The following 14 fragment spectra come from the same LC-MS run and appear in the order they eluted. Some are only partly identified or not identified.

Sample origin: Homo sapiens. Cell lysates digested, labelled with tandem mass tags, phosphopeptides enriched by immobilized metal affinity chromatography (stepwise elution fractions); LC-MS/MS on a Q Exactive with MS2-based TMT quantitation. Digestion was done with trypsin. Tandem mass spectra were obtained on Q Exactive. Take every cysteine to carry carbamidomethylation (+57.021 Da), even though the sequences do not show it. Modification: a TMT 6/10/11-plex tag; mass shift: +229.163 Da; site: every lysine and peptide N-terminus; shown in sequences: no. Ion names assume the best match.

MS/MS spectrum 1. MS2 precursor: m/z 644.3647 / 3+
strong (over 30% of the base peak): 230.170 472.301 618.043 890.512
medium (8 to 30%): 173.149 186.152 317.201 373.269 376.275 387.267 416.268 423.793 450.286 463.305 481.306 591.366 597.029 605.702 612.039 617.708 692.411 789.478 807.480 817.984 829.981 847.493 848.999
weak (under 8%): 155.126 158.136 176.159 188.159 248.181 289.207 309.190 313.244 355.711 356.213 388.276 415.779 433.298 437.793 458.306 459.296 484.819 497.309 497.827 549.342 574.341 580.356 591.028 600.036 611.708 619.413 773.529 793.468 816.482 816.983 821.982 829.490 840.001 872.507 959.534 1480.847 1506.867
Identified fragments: 230.17: intact tag; 289.21: a1; 317.20: b1; 376.28: y1; 387.27: b3^2+; 388.28: a2; 416.27: b2; 437.79: b4^2+; 463.31: y2; 472.30: b5-H3PO4^2+; 574.34: y3-NH3; 591.37: y3; 611.71: precursor-H3PO4^3+; 692.41: y4; 773.53: b3; 793.47: y5; 872.51: y6-H2O; 890.51: y6; 959.53: y7-H3PO4
Match: SVKTS(ph)PTTQSK (near certain, 98%)
Precursor error: -1.1 ppm | Taxon: Homo sapiens

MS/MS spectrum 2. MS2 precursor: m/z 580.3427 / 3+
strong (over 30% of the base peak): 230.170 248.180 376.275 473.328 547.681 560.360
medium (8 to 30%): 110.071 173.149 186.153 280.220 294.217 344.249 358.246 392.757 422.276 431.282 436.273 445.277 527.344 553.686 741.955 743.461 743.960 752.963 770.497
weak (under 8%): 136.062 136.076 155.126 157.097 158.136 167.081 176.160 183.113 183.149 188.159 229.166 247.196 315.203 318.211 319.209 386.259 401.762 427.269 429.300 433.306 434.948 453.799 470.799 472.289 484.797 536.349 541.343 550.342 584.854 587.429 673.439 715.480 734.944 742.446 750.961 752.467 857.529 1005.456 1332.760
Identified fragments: 230.17: intact tag; 294.22: b1^2+; 358.25: b2^2+; 376.28: y1; 392.76: b3-H3PO4^2+; 436.27: b4-H3PO4^2+; 473.33: y2; 484.80: b5-H3PO4^2+; 541.34: b6-H3PO4^2+; 547.68: precursor-H3PO4^3+; 560.36: y3; 584.85: b7-H3PO4^2+; 587.43: b1; 673.44: y4; 715.48: b2; 770.50: y5; 857.53: y6
Match: KQS(ph)SPISPK (likely, 80%); else KQSS(ph)PISPK (long shot, 15%)
Localization is not certain.
Taxon: Homo sapiens

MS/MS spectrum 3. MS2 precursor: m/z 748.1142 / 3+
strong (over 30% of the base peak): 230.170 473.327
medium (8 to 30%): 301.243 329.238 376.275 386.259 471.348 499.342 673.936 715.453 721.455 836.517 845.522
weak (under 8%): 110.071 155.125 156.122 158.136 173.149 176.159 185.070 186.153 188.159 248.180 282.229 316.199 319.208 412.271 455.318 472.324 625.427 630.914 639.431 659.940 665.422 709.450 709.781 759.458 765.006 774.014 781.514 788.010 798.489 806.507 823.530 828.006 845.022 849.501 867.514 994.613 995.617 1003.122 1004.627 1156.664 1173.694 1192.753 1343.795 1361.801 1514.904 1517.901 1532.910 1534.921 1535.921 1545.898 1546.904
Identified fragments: 230.17: intact tag; 301.24: a1; 329.24: b1; 376.28: y1; 386.26: b2; 412.27: b6^2+; 455.32: y2-H2O; 471.35: a3; 473.33: y2; 499.34: b3; 630.91: b8-NH3^2+; 639.43: b8^2+; 673.94: b9-H3PO4^2+; 715.45: precursor-H3PO4^3+; 798.49: y5; 806.51: b6-NH3; 823.53: b6; 836.52: b12-H3PO4^2+; 867.51: y6-H3PO4
Match: VGLPARPKS(ph)PLDPK (near certain, 99%)
Precursor error: -0.5 ppm | Taxon: Homo sapiens

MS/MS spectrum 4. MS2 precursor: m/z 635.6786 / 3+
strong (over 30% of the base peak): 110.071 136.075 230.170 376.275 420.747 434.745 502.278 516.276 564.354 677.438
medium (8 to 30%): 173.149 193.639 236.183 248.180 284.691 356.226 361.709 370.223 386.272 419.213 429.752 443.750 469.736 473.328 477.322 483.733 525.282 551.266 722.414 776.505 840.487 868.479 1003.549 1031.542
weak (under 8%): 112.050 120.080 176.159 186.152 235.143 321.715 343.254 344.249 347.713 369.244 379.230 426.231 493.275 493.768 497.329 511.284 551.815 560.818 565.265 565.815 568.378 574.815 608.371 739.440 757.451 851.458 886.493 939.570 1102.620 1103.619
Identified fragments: 136.08: imm. Y; 193.64: b1^2+; 230.17: intact tag; 284.69: b3-H3PO4^2+; 370.22: b5-H3PO4^2+; 376.28: y1; 386.27: b1; 419.21: b5^2+; 434.75: b6-H3PO4^2+; 477.32: y2; 483.73: b6^2+; 516.28: b7-H3PO4^2+; 564.35: y3; 565.27: b7^2+; 565.82: b8-H3PO4^2+; 568.38: b3-H3PO4; 677.44: y4; 739.44: b5-H3PO4; 776.51: y5; 868.48: b6-H3PO4; 939.57: y6; 1031.54: b7-H3PO4
Match: RLS(ph)GNEYVLSTK (near certain, 99%)
Precursor error: -1.8 ppm | Taxon: Homo sapiens

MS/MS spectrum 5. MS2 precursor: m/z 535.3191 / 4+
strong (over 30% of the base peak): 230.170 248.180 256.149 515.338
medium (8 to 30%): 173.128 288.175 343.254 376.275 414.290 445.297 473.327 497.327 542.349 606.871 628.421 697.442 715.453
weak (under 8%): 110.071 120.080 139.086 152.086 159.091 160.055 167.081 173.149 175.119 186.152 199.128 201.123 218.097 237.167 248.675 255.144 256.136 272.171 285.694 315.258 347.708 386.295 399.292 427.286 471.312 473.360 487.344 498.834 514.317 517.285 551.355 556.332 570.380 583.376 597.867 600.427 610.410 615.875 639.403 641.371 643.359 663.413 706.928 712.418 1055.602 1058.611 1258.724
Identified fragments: 173.13: internal IS-CO; 201.12: internal IS; 230.17: intact tag; 237.17: y2^2+; 285.69: y3^2+; 315.26: a1; 343.25: b1; 376.28: y1; 386.30: a2; 414.29: b2; 427.29: internal SK-H2O; 445.30: internal SK; 473.33: y2; 487.34: a3; 497.33: b3-H2O; 498.83: y5-H3PO4^2+; 515.34: b3; 542.35: y6-H3PO4^2+; 570.38: y3; 600.43: a4; 606.87: y7-H3PO4^2+; 610.41: b4-H2O; 628.42: b4; 639.40: y4-H3PO4; 663.41: y8-H3PO4^2+; 697.44: b5-H2O; 706.93: y9-H3PO4^2+; 715.45: b5
Match: IATISLESKS(ph)PPK (near certain, 98%)
Precursor error: +4.9 ppm | Taxon: Homo sapiens

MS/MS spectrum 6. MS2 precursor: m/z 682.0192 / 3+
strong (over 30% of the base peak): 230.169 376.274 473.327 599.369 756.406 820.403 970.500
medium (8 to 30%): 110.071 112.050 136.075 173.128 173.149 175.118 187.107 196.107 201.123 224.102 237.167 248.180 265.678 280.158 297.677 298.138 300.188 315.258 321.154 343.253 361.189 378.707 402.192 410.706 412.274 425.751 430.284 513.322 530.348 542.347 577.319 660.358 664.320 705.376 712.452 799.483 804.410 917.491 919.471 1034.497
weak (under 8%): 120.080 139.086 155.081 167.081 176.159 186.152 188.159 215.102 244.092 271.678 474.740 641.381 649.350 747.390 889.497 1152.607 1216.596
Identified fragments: 173.13: internal LS-CO; 187.11: internal DV-CO; 201.12: internal LS; 215.10: internal DV; 230.17: intact tag; 237.17: y2^2+; 244.09: internal QD; 271.68: y3-H3PO4^2+; 300.19: y4-H3PO4^2+; 315.26: a1; 343.25: b1; 376.27: y1; 412.27: b2-H2O; 430.28: b2; 473.33: y2; 513.32: b3-CH4SO; 542.35: y3-H3PO4; 577.32: b3; 599.37: y4-H3PO4; 641.38: b4-CH4SO; 705.38: b4; 712.45: y5-H3PO4; 756.41: b5-CH4SO; 799.48: y6-H3PO4; 820.40: b5; 919.47: b6; 970.50: b7-CH4SO; 1034.50: b7; 1216.60: b9-H2O
Match: ISM(ox)QDVDLSLGS(ph)PK (near certain, 99%)
Precursor error: -0.4 ppm | Taxon: Homo sapiens

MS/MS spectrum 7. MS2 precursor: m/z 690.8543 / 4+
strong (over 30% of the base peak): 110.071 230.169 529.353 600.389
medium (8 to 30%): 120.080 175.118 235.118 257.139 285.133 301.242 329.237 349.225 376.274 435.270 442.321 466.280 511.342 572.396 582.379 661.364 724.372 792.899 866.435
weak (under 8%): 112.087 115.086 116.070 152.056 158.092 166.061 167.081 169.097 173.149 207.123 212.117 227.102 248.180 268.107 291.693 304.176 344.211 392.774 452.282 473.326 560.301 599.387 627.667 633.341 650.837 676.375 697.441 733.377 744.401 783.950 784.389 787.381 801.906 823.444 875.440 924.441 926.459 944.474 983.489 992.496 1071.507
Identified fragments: 110.07: imm. H; 112.09: imm. R-NH3; 120.08: imm. F; 158.09: y1-NH3; 169.10: internal AP; 175.12: y1; 207.12: internal PH-CO; 227.10: internal PE; 230.17: intact tag; 235.12: internal PH; 257.14: internal HF-CO; 285.13: internal HF; 301.24: a1; 329.24: b1; 435.27: y3; 442.32: b2; 466.28: b7^2+; 511.34: b3-H2O; 529.35: b3; 572.40: a4; 582.38: b4-H2O; 600.39: b4; 650.84: y11-H3PO4^2+; 661.36: y5; 697.44: b5; 724.37: y12-H3PO4^2+; 744.40: y6-H3PO4; 792.90: y13-H3PO4^2+; 866.44: y14-H3PO4^2+; 983.49: y16-H3PO4^2+
Match: VLSAPPHFHFGQTNRT(ph)PEFLR (very likely, 95%); else VLSAPPHFHFGQT(ph)NRTPEFLR (long shot, 5%)
Localization is not certain.
Precursor error: -0.7 ppm | Taxon: Homo sapiens

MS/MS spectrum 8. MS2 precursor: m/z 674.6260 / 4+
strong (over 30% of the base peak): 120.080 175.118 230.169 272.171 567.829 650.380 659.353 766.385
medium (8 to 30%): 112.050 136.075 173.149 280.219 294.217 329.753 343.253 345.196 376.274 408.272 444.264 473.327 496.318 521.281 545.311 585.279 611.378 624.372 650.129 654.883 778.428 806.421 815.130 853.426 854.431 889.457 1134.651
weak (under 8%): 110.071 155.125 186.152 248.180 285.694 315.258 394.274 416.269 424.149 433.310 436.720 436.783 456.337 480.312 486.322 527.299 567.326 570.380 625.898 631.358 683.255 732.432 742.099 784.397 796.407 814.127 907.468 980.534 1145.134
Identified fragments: 120.08: imm. F; 136.08: imm. Y; 175.12: y1; 230.17: intact tag; 294.22: b1^2+; 408.27: b3^2+; 436.78: b4^2+; 521.28: y10^3+; 567.83: b6^2+; 611.38: b10^3+; 624.37: b7^2+; 650.13: precursor-H3PO4^4+; 650.38: precursor-H3PO4^4+ isotope; 732.43: y10-H3PO4^2+; 766.39: y6-H3PO4; 1134.65: b6
Match: KVEGFDLVQKPS(ph)YYVR (very likely, 85%)
Precursor error: -0.2 ppm | Taxon: Homo sapiens

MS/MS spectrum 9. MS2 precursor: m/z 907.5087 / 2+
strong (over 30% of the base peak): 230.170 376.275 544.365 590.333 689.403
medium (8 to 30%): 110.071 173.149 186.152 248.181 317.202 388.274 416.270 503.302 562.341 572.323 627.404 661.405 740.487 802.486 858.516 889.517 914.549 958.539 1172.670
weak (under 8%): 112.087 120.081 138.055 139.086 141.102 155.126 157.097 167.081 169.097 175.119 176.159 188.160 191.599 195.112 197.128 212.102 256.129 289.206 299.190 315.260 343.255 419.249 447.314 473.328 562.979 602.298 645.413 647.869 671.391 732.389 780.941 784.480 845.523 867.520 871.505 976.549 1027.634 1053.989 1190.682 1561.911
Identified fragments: 141.10: internal PA-CO; 169.10: internal PA; 230.17: intact tag; 289.21: a1; 317.20: b1; 376.28: y1; 388.27: a2; 416.27: b2; 447.31: y2; 503.30: b3; 544.37: y3; 562.34: a4; 572.32: b4-H2O; 590.33: b4; 627.40: y4-H3PO4; 661.41: a5; 671.39: b5-H2O; 689.40: b5; 740.49: y5-H3PO4; 784.48: b6-H2O; 802.49: b6; 858.52: precursor-H3PO4^2+; 871.51: b7-H2O; 889.52: b7; 914.55: y7-H3PO4; 958.54: b8-H2O; 976.55: b8; 1027.63: y8-H3PO4; 1172.67: b10-H3PO4
Match: SVSSVLSSLT(ph)PAK (very likely, 95%)
Precursor error: +1.4 ppm | Taxon: Homo sapiens

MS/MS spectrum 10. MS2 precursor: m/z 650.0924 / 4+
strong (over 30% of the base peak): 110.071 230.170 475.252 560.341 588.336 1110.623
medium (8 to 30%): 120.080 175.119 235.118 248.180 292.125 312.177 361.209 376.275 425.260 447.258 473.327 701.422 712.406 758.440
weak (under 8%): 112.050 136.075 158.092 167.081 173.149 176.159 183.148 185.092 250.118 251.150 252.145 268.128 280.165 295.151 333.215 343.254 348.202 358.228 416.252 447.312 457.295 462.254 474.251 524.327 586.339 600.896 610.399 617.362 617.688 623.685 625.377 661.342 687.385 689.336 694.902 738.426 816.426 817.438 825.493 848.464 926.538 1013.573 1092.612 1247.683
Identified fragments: 110.07: imm. H; 158.09: y1-NH3; 167.08: internal PS-H2O; 175.12: y1; 185.09: internal PS; 230.17: intact tag; 235.12: internal HP; 251.15: internal LH; 295.15: y2-NH3; 312.18: y2; 333.22: a1; 348.20: internal PLH; 361.21: b1; 425.26: y3; 447.26: a2; 475.25: b2; 524.33: y4; 560.34: a3; 588.34: b3; 625.38: y5; 701.42: b4; 712.41: y6; 758.44: b5; 825.49: y7; 926.54: y8; 1013.57: y9; 1092.61: y10-H2O; 1110.62: y10; 1247.68: y11
Match: MNILGSQS(ph)PLHPSTLSTVIHR (likely, 75%); else MNILGS(ph)QSPLHPSTLSTVIHR (long shot, 25%)
Localization is not certain.
Taxon: Homo sapiens

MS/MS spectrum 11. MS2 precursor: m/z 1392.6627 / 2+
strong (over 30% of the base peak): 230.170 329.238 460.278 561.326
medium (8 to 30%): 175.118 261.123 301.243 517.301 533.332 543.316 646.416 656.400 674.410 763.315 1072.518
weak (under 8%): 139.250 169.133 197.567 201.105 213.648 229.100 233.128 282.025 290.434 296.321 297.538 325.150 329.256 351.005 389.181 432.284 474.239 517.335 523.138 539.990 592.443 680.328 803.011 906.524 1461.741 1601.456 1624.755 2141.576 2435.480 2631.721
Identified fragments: 175.12: y1; 201.11: internal PM-CO; 229.10: internal PM; 230.17: intact tag; 233.13: internal PY-CO; 261.12: internal PY; 301.24: a1; 329.24: b1; 389.18: internal PYQ; 432.28: a2; 460.28: b2; 533.33: a3; 543.32: b3-H2O; 561.33: b3; 646.42: a4; 656.40: b4-H2O; 674.41: b4; 763.32: y7; 1072.52: y10; 1624.76: y16-H3PO4
Match: VMTIPYQPMPASS(ph)PVICAGGQDR (likely, 75%); else VMTIPYQPMPAS(ph)SPVICAGGQDR (long shot, 10%)
Localization is not certain.
Taxon: Homo sapiens

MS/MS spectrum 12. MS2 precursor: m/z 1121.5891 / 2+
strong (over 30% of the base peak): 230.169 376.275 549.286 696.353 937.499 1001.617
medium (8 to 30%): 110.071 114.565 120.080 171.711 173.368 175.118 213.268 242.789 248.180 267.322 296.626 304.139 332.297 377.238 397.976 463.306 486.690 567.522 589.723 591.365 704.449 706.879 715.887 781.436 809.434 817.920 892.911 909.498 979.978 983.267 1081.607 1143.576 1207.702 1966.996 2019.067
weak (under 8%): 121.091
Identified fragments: 110.07: imm. H; 120.08: imm. F; 230.17: intact tag; 376.28: y1; 377.24: b1; 463.31: y2; 549.29: b3; 591.37: y3; 696.35: b4; 704.45: y4; 809.43: b5; 909.50: a6; 937.50: b6; 1001.62: y7; 1143.58: b8-H3PO4; 1207.70: y9-H3PO4
Match: FGDFLQHS(ph)PSILQSK (near certain, 99%)
Precursor error: +1.6 ppm | Taxon: Homo sapiens

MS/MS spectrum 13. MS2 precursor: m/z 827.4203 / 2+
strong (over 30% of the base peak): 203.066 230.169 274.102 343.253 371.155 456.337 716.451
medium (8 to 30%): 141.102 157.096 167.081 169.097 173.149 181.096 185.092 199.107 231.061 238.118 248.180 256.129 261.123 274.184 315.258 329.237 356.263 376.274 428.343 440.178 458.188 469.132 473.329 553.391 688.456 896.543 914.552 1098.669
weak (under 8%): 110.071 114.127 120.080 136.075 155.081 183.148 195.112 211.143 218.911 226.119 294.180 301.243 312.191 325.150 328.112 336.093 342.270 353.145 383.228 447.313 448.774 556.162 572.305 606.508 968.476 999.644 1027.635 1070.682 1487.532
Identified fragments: 136.08: imm. Y; 141.10: internal PA-CO; 157.10: internal SP-CO; 167.08: internal SP-H2O; 169.10: internal PA; 181.10: internal PT-H2O; 183.15: internal LP-CO; 185.09: internal SP; 199.11: internal PT; 203.07: y2-H3PO4; 211.14: internal LP; 230.17: intact tag; 238.12: internal ASP-H2O; 256.13: internal ASP; 261.12: internal PY; 274.10: y3-H3PO4; 294.18: internal PTL-H2O; 312.19: internal PTL; 315.26: a1; 336.09: internal PAS(ph); 343.25: b1; 371.16: y4-H3PO4; 383.23: internal PTLA; 428.34: a2; 456.34: b2; 458.19: y5-H3PO4; 469.13: y4; 553.39: b3; 556.16: y5; 572.31: internal PYPTL; 688.46: a4; 716.45: b4; 896.54: b6-H2O; 914.55: b6; 999.64: a7; 1027.64: b7; 1070.68: a8; 1098.67: b8
Match: LLPYPTLASPAS(ph)D (very likely, 95%)
Precursor error: -0.3 ppm | Taxon: Homo sapiens

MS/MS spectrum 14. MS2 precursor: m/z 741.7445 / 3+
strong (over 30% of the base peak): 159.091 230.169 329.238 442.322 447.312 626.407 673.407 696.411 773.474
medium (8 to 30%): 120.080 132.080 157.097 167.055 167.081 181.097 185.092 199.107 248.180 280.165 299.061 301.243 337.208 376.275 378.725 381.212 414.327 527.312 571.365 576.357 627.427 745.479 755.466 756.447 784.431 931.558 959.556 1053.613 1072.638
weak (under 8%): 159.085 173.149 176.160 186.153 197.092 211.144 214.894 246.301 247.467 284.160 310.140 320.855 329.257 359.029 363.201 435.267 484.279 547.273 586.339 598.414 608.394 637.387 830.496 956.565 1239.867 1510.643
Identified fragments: 120.08: imm. F; 157.10: internal PS-CO; 159.09: imm. W; 167.08: internal PS-H2O; 185.09: internal PS; 211.14: internal LP; 230.17: intact tag; 280.17: y3-NH3^2+; 301.24: a1; 329.24: b1; 337.21: y4^2+; 376.28: y1; 378.73: y5-H3PO4^2+; 414.33: a2; 435.27: y6-H3PO4^2+; 442.32: b2; 447.31: y2; 527.31: y8-H3PO4^2+; 576.36: y3; 598.41: a4; 608.39: b4-H2O; 626.41: b4; 673.41: y4; 745.48: a5; 755.47: b5-H2O; 756.45: y5-H3PO4; 773.47: b5; 931.56: a6; 956.57: y7-H3PO4; 959.56: b6; 1053.61: y8-H3PO4; 1072.64: b7
Match: VLPSFWIPSLT(ph)PEAK (near certain, 99%)
Precursor error: -1.9 ppm | Taxon: Homo sapiens